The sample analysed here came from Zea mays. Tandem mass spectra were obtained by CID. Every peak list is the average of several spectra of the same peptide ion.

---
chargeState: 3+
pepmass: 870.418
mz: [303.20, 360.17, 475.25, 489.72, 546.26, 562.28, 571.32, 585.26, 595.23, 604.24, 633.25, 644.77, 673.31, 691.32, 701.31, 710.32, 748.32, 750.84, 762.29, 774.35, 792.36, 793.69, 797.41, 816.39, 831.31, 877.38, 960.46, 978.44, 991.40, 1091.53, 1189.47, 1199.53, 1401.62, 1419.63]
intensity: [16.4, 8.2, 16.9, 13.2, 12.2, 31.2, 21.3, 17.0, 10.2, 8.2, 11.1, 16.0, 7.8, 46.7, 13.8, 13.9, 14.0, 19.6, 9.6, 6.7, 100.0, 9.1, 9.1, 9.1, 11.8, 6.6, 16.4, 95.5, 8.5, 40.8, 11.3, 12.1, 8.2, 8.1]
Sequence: LVPFNPEYQDESVLWTESGDVGK (confidence 99%)
Modified residues: none | Formula: C118H173N27O40
Matched peaks: 792.36 (y(8)+) | 978.44 (y(9)+) | 691.32 (y(7)+) | 1091.53 (y(10)+) | 562.28 (y(6)+) | 571.32 (b(5)+) | 585.26 (PFNPE internal) | 475.25 (y(5)+) | 303.20 (y(3)+) | 748.32 (PFNPEY internal) | 489.72 (y(9)++) | 546.26 (y(10)++) | 633.25 (PEYQD internal) | 762.29 (PEYQDE internal) | 797.41 (b(7)+) | 1401.62 (b(12)-H2O+) | 1419.63 (b(12)+) | 673.31 (y(7)-H2O+) | 774.35 (y(8)-H2O+)